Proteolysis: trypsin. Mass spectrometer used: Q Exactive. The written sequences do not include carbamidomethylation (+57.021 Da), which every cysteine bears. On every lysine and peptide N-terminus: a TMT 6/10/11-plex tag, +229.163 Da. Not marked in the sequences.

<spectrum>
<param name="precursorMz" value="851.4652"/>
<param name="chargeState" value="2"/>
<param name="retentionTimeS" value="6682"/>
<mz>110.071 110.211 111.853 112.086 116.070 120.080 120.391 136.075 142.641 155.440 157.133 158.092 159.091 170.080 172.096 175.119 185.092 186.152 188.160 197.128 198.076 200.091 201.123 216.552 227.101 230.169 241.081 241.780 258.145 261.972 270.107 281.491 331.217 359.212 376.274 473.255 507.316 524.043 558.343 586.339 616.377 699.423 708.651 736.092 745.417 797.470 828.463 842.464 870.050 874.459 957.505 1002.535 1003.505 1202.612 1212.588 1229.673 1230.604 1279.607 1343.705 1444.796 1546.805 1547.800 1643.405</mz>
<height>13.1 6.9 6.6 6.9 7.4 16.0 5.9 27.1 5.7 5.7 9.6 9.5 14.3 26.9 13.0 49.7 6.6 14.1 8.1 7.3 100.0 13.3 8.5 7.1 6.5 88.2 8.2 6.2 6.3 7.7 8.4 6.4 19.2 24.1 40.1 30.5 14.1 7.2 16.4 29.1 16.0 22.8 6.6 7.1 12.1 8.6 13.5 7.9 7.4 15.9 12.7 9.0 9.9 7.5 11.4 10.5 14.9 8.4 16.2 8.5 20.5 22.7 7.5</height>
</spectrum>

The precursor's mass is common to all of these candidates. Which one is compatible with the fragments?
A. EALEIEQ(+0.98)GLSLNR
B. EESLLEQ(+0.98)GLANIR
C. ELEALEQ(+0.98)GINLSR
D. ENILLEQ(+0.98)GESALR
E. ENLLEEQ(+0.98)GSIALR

Final answer: E, ENLLEEQ(+0.98)GSIALR. Counting the matched b and y ions gives 3 for A, 3 for B, 3 for C, 8 for D and 13 for E.

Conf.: 0.99
Fragment ions:
  112.086 immonium R-NH3
  158.092 y1-NH3
  175.119 y1
  230.169 intact tag
  258.145 int(GSI)
  331.217 a1
  359.212 b1
  473.255 b2
  558.343 a3
  586.339 b3
  616.377 y6
  699.423 b4
  745.417 y7
  828.463 b5
  842.464 precursor-H2O^2+
  874.459 y8
  957.505 b6
  1003.505 y9
  1202.612 a9
  1212.588 b9-H2O
  1229.673 y11
  1230.604 b9